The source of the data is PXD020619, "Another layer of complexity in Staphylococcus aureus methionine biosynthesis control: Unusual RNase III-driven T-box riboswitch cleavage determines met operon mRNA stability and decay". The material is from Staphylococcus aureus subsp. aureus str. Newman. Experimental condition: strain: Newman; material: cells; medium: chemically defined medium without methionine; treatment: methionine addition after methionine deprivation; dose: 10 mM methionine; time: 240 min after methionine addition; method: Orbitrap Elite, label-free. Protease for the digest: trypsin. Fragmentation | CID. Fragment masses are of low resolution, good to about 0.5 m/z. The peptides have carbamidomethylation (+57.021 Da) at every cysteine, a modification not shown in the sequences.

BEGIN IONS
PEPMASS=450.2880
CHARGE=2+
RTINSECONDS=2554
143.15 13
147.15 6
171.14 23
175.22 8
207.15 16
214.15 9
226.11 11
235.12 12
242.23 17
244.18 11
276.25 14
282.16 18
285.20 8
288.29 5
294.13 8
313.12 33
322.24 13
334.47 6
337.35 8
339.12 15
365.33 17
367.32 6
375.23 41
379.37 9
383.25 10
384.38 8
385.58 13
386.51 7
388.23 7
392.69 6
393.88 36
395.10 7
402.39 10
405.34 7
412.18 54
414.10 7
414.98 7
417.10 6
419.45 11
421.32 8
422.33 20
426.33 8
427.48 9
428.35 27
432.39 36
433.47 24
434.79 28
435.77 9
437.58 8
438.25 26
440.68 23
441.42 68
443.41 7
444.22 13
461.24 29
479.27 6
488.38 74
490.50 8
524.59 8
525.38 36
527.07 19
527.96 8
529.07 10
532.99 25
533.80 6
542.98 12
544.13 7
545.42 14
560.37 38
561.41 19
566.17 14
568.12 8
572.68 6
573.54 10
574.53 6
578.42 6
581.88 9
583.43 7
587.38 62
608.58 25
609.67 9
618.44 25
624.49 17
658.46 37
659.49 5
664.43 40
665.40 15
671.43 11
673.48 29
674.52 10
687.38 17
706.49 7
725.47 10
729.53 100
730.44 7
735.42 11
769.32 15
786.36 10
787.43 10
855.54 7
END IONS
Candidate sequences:
1. AVAAVLVTR (prob. 0.99)
Modifications: none
Calculated monoisotopic mass: 898.5600 Da
Precursor error: +1.6 ppm
Explained intensity: 38%
Bond coverage: 7 of 8
Measured neutral mass: 898.561 Da
Fragment matches:
- a2, 143.15
- b2, 171.14
- y1, 175.22
- a3, 214.15
- b3, 242.23
- y2, 276.25
- b4, 313.12
- y7 2+, 365.33
- y3, 375.23
- b5, 412.18
- prec-H2O 2+, 441.42
- y4, 488.38
- b6, 525.38
- y5, 587.38
- b7, 624.49
- y6, 658.46
- y6 isotope, 659.49
- b8, 725.47
- y7, 729.53
- y7 isotope, 730.44